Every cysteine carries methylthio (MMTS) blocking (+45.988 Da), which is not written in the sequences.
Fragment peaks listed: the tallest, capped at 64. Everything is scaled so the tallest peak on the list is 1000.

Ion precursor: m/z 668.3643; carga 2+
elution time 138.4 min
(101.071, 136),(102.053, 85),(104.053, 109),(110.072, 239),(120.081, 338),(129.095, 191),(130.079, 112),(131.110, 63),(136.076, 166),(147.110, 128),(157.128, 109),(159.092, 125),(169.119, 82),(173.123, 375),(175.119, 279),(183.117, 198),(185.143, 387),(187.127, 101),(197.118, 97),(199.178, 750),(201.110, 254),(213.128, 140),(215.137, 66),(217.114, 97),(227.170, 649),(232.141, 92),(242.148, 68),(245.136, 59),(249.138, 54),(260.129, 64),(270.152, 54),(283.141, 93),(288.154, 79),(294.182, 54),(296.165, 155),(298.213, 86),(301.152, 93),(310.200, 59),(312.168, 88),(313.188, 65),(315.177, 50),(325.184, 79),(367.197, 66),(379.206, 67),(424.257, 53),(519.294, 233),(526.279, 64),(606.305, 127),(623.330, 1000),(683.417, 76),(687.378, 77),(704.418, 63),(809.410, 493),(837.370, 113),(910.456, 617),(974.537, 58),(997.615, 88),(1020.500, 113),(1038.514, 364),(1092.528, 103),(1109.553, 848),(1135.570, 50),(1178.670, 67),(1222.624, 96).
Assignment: ILAQTWPFFGR (0.99)
Modifications: none
Elemental formula: C66H94N16O14
Monoisotopic mass: 1334.7135 Da
Mass error: +0.4 ppm
Share of listed intensity explained: 52%
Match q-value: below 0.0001
From protein: Extended synaptotagmin-1 (ESYT1, A0A8V1A0A0)
Protein positions: 378-388
Protein's organism: Gallus gallus
Neutral mass: 1334.714 Da
Residues the ladder does not order: none
Interpreted peaks: Imm-Q (101.071), Imm-F (120.081), Imm-W (159.092), y1 (175.119), a2 (199.178), y2 (232.141), int AQT-H2O (283.141), b3 (298.213), int AQT (301.152), y5²⁺ (312.168), int LAQ (313.188), y3 (379.206), y4 (526.279), y5-NH3 (606.305), y5 (623.330), y6 (809.410), y7 (910.456), y8-H2O (1020.500), y8 (1038.514), y9-NH3 (1092.528), y9 (1109.553)

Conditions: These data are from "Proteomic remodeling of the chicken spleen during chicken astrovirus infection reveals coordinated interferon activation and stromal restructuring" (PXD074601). Taxonomy: Gallus gallus. The sample: strain: specific-pathogen-free White Leghorn; material: spleen; time: 4 days post-infection. The digestion used trypsin. Measured on Q Exactive.